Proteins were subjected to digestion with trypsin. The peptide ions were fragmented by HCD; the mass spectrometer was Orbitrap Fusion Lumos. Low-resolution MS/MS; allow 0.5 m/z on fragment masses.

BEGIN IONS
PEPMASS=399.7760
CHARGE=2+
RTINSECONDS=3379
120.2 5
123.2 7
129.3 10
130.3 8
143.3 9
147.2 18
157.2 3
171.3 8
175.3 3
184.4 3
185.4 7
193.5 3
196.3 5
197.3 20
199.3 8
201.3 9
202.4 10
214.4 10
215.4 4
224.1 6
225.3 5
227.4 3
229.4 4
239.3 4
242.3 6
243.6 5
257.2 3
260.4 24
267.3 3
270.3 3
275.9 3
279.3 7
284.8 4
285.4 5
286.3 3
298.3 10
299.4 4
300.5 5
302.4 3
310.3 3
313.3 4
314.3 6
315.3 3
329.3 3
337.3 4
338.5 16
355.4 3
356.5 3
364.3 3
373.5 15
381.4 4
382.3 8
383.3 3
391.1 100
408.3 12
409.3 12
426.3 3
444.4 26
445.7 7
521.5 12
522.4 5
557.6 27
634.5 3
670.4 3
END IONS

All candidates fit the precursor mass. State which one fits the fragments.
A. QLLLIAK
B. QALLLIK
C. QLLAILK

Option C.

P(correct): 0.98
Annotated peaks:
mz,ion
129.3,y1-H2O
147.2,y1
214.4,a2
225.3,b2-NH3
260.4,y2
337.3,b3-H2O
338.5,b3-NH3
373.5,y3
391.1,precursor-H2O²⁺
408.3,b4-H2O
426.3,b4
444.4,y4
521.5,b5-H2O
557.6,y5